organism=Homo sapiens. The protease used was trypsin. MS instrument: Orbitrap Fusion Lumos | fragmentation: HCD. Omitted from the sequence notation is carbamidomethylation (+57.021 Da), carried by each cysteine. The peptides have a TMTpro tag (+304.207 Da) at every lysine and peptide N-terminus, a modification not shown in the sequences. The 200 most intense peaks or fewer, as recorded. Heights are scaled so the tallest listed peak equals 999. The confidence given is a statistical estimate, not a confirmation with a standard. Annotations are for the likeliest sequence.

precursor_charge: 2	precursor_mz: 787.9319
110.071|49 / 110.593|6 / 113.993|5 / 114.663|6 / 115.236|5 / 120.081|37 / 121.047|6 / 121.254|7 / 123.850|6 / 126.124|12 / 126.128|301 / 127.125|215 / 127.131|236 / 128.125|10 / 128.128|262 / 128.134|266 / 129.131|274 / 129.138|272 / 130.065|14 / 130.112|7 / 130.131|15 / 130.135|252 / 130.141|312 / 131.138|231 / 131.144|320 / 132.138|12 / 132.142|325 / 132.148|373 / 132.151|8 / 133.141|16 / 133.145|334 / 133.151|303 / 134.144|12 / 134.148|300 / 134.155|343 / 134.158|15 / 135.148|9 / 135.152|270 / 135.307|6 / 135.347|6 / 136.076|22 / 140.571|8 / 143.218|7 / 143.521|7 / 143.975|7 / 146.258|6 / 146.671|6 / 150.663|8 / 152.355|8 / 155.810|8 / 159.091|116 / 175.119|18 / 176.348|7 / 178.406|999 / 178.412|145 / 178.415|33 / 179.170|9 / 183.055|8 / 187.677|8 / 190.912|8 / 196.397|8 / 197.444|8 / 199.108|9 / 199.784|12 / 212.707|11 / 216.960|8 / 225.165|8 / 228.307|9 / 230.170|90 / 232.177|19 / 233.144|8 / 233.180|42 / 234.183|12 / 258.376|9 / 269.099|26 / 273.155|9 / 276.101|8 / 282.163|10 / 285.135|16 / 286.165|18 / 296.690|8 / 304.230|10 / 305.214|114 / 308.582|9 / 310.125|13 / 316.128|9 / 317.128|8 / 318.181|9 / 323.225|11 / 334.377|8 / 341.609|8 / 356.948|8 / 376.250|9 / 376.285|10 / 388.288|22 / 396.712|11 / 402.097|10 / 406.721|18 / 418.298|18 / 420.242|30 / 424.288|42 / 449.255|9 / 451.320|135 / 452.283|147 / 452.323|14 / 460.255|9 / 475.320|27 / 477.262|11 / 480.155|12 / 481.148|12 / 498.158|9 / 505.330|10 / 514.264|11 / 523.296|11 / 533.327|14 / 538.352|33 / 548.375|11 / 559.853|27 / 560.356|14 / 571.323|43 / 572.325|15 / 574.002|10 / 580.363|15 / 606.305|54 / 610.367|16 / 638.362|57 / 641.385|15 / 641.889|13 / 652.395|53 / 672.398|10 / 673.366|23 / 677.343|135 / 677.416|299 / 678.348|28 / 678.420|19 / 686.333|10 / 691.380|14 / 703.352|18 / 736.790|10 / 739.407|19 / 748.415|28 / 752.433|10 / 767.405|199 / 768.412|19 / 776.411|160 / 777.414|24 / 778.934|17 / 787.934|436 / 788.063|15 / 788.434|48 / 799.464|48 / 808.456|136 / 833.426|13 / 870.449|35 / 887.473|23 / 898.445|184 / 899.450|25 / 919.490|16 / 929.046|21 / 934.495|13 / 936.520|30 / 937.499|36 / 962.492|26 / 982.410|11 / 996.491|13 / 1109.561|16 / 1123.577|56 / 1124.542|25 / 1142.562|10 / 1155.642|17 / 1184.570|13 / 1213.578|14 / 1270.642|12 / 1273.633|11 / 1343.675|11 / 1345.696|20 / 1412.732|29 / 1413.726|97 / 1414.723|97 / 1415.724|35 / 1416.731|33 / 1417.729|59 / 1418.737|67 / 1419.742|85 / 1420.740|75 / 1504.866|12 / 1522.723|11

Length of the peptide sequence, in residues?
Peptide length = 7 residues.

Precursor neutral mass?
1573.849 Da, obtained as 2 × (m/z − 1.00728).

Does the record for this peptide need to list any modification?
Nope.

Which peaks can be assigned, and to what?
ion	m/z
y1 +K	451.32
y2 +E	580.36
y3 +P	677.42
y4 +M	808.46
y5 +E	937.50
y6 +W	1123.58
b1 +F	452.28
b2 +W	638.36
b3 +E	767.41
b4 +M	898.45
b6 +PE	1124.54
y5-H2O	919.49
a1	424.29
a2	610.37
a3	739.41
a4	870.45
prec^2	787.93
imm. F	120.08
imm. W	159.09
cleaved tag	305.21
reporter	126.12
reporter	126.13
reporter	127.13
reporter	127.13
reporter	128.13
reporter	128.13
reporter	128.13
reporter	129.13
reporter	129.14
reporter	130.13
reporter	130.14
reporter	130.14
reporter	131.14
reporter	131.14
reporter	132.14
reporter	132.14
reporter	132.15
reporter	132.15
reporter	133.14
reporter	133.15
reporter	133.15
reporter	134.14
reporter	134.15
reporter	134.16
reporter	134.16
reporter	135.15
reporter	135.15
y1 M+1	452.32
y3 M+1	678.42
b3 M+1	768.41
prec^2 M+1	788.43
b4 M+1	899.45

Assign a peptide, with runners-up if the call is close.
FWEMPEK (0.99)